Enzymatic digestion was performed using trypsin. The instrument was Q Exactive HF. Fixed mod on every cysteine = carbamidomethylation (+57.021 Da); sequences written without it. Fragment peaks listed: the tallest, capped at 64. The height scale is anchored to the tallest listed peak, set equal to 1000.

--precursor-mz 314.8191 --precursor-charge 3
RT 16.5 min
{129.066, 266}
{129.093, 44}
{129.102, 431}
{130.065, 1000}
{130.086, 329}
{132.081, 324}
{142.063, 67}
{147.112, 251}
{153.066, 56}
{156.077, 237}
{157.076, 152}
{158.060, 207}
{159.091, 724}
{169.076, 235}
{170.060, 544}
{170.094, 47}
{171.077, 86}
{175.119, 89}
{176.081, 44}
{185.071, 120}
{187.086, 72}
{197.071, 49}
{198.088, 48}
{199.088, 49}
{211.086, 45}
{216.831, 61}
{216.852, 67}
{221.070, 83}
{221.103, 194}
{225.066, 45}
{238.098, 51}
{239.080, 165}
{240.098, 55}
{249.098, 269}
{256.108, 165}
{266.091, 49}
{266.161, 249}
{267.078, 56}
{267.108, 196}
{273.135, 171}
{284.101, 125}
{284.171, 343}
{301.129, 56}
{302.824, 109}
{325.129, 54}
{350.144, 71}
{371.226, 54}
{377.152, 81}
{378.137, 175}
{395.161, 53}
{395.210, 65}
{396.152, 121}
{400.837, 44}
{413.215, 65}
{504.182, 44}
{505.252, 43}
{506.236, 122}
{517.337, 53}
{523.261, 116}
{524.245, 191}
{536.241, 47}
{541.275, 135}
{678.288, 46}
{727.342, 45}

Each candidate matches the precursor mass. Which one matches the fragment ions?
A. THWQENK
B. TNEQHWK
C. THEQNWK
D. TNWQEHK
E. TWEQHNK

Best fit: D
Matched b and y ions by option: 1 for A, 2 for B, 1 for C, 5 for D and 1 for E.

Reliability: 99%
Fragment ions: immonium W at 159.091, y1-H2O at 129.102, y2 at 284.171, y1-NH3 at 130.086, y1 at 147.112, y2-H2O at 266.161, y4-NH3 at 524.245, y4 at 541.275, y4-H2O at 523.261, y3-H2O at 395.210, y3 at 413.215, b2-H2O at 198.088, y5 at 727.342